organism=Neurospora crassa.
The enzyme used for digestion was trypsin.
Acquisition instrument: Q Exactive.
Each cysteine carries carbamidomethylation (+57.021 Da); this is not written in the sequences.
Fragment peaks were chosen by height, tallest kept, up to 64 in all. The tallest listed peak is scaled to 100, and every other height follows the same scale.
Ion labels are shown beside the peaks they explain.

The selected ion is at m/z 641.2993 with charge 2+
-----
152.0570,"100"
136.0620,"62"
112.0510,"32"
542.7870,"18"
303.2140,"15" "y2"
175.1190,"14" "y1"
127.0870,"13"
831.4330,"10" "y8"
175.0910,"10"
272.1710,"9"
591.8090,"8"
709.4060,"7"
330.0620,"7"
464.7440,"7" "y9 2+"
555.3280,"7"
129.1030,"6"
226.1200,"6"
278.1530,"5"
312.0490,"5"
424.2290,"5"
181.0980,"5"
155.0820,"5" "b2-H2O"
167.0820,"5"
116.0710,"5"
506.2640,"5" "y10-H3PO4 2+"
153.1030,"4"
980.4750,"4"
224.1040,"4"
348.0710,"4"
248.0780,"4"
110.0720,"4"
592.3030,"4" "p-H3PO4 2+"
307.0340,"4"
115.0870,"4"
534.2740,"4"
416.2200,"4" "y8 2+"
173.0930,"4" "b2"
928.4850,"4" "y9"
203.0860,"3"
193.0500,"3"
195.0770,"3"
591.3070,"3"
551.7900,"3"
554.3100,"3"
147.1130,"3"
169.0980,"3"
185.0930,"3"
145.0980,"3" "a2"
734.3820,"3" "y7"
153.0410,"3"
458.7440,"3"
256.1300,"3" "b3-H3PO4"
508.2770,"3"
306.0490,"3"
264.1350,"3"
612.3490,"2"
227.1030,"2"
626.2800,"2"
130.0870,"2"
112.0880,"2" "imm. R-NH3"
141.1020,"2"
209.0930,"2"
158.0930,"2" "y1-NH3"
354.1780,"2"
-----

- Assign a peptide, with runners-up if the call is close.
  TAT(+79.97)PPATSGDKR (strong, 90%)